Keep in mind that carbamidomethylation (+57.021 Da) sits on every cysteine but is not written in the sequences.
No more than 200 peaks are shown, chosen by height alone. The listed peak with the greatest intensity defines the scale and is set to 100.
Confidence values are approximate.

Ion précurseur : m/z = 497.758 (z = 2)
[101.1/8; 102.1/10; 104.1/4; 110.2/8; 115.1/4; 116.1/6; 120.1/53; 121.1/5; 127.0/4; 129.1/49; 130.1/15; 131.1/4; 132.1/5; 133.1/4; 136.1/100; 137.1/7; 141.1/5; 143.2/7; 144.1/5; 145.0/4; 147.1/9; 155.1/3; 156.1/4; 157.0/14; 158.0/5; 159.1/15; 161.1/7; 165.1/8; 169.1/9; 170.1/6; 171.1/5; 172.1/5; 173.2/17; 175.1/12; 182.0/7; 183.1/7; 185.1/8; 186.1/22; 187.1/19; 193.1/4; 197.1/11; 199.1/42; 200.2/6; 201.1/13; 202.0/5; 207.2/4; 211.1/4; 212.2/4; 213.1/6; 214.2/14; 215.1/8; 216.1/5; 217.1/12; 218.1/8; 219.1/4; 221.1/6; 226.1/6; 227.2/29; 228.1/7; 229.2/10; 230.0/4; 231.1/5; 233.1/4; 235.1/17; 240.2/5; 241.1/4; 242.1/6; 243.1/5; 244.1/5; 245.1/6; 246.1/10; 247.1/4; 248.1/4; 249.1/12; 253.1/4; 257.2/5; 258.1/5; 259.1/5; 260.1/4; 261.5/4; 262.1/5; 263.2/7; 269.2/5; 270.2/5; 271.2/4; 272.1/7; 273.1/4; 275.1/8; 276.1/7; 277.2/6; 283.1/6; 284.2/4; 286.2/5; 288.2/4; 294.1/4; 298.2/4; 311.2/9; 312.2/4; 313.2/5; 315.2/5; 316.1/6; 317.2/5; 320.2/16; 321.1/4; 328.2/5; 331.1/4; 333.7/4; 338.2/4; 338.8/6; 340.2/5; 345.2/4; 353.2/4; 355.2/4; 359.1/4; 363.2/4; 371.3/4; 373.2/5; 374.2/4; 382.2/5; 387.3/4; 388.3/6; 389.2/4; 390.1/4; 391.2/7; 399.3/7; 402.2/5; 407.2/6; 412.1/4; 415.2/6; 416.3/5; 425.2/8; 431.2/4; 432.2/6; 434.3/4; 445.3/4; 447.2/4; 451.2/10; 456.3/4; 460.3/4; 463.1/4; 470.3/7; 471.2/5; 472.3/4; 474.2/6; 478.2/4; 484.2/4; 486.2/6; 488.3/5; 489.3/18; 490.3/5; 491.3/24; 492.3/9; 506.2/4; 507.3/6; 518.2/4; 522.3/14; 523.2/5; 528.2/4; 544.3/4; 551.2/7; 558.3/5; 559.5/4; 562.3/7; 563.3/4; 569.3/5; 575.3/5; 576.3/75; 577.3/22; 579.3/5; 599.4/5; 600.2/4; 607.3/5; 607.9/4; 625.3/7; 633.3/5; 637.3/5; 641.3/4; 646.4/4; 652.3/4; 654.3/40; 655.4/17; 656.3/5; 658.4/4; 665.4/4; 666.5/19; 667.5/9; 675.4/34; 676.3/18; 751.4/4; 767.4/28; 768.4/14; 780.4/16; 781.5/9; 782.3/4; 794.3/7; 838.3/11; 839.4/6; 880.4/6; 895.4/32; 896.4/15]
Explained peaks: y2 +GR(+14.02) (246.1), y3 +W (432.2), y4 +G (489.3), y5 +S (576.3), y6 +V (675.4), y7 +Y (838.3), y8 +G (895.4), b2 +VG (157.0), b3 +Y (320.2), y2-NH3 (229.2), b5-H2O (488.3), a2 (129.1), imm. Y (136.1), imm. W (159.1), y4 isotope (490.3), y5 isotope (577.3), y6 isotope (676.3), y7 isotope (839.4), y8 isotope (896.4)
Candidate sequences: {"VGYVSGWGR(+14.02)": "85%", "other": "15%"}
Modified residues: methylation on R9
Elemental formula: C46H67N13O12
Calculated monoisotopic mass: 993.5032 Da
Explained intensity: 26%
Bond coverage: 7 of 8
Protein match: Haptoglobin (HP, P00738)
Protein positions: 278-286
Species: Homo sapiens
Measured neutral mass: 993.501 Da

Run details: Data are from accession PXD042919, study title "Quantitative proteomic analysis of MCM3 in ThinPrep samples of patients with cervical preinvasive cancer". In terms of species, the sample is from Homo sapiens. Conditions of this sample: material: cervical cytology cells (ThinPrep liquid-based sample); method: Orbitrap Fusion, DDA. Digestion of the proteins employed trypsin. The fragment scans are low resolution (about ±0.5 m/z).